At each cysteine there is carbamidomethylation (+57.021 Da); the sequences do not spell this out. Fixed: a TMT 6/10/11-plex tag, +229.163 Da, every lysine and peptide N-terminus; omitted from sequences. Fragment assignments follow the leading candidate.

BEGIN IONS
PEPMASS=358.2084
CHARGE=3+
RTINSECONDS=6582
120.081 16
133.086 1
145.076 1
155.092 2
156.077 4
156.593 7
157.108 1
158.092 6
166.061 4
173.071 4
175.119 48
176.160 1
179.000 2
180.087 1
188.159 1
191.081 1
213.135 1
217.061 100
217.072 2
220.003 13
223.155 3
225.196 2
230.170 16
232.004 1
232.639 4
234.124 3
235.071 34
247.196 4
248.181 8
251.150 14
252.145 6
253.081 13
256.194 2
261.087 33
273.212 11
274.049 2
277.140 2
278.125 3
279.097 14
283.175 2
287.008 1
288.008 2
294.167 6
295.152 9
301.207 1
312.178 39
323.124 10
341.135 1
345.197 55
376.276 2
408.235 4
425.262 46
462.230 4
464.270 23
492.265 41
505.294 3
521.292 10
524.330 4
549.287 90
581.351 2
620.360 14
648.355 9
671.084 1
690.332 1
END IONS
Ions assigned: 549.287 is b3, 345.197 is b1, 175.119 is y1, 425.262 is y3, 492.265 is b2, 312.178 is y2, 464.270 is a2, 120.081 is imm F, 230.170 is intact tag, 251.150 is internal-LH, 620.360 is a4, 521.292 is a3, 648.355 is b4, 295.152 is y2-NH3, 156.593 is y2(2+), 294.167 is y2-H2O, 158.092 is y1-NH3, 524.330 is y4, 408.235 is y3-NH3, 223.155 is internal-LH-CO, 581.351 is y5, 157.108 is y1-H2O, 213.135 is y3(2+)
Proposed peptide: DFGVLHR
Confidence in the match: 99%
PTMs: only the fixed ones
Precursor error: +0.5 ppm
Matched intensity: 60%
Termini: one end was not made by the enzyme

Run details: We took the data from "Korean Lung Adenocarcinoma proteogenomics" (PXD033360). The specimen is from Homo sapiens. Experimental condition: material: lung tissue; clinical group: never-smoker lung adenocarcinoma without EGFR or ALK alteration; extract: tryptic peptides, high-pH reversed-phase fraction, global proteome; fraction: 24. Digested with trypsin. How were the spectra acquired? On Q Exactive, using HCD.